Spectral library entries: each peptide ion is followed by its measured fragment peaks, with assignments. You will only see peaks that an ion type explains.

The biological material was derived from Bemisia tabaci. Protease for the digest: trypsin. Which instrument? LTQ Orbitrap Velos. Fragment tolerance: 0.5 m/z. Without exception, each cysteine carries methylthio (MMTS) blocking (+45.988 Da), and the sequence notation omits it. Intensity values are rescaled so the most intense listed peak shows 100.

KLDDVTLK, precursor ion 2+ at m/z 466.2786
147.10 5 y1
460.35 33 y4
472.30 9 b4
575.30 17 y5
576.29 5 y5 isotope
690.32 74 y6
691.33 24 y6 isotope
803.38 100 y7
804.40 37 y7 isotope
Match confidence: 99%